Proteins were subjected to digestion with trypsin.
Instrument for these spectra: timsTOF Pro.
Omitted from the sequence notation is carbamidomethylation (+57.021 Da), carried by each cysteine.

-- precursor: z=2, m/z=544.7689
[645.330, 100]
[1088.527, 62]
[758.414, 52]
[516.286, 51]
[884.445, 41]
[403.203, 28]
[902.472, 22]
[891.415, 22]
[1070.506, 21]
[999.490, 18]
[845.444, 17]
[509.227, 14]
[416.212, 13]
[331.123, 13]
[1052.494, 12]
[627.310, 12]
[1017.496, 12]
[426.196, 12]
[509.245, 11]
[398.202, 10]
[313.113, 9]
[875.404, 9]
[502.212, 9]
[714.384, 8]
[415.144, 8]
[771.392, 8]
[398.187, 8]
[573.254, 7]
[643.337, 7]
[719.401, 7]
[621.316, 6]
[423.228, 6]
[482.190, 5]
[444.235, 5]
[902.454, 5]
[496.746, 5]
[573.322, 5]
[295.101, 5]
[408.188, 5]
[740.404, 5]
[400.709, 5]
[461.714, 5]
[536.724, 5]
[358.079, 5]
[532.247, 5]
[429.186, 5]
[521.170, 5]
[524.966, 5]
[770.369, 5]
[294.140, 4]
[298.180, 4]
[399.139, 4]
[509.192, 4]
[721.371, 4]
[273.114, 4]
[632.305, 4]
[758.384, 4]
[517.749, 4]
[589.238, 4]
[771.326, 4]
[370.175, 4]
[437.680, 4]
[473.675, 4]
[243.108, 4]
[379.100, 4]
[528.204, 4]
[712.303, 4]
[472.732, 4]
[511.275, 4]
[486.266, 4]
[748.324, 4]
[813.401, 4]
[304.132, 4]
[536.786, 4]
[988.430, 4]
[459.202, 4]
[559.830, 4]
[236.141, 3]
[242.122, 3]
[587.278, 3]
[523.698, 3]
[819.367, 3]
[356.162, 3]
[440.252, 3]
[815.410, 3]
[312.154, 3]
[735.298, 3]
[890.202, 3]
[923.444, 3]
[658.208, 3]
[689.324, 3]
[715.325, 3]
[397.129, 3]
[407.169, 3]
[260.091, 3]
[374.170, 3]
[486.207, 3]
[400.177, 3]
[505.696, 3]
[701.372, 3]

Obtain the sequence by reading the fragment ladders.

The neutral mass calculated from the precursor m/z 544.7689 and charge 2+ is 1087.523 Da.

From the C-terminus, the y series, with water plus one proton (19.018) as its origin:
y? 403.203: +384.185 = an unassigned stretch
y? 516.286: +113.083 = L/I
y? 645.330: +129.044 = E
y? 758.414: +113.084 = L/I
y? 845.444: +87.030 = S
y? 902.472: +57.028 = G
y? 1017.496: +115.024 = possibly D
Spacing between the final y ion and MH+: 71.03 = A

b fragments, read from the N-terminus, starting with one proton (1.007):
b? 331.123: +330.116 = an unassigned stretch
b? 573.254: +242.131 = a mass that would fit E + L/I, or K + N

That gives A{115.024}GSLEL{384.185}; these steps do not settle the rest. I and L are not distinguished.

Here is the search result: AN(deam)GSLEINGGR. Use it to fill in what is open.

115.024 Da is N(deam), whose residues add up to 115.027.
384.185 Da is NGGR, whose residues add up to 384.187.
Its calculated mass is 1087.526 Da, and the precursor gives 1087.523.

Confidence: confident, 99%
Marked peaks:
y6: 645.330
precursor: 1088.527
y7: 758.414
y5: 516.286
y9-H2O: 884.445
y4: 403.203
y9: 902.472
y10-H2O: 999.490
y8: 845.444
b4: 331.123
y6-H2O: 627.310
y10: 1017.496
b5-H2O: 426.196
y10(2+): 509.245
b4-H2O: 313.113
b6: 573.254
y8(2+): 423.228
y7-H2O: 740.404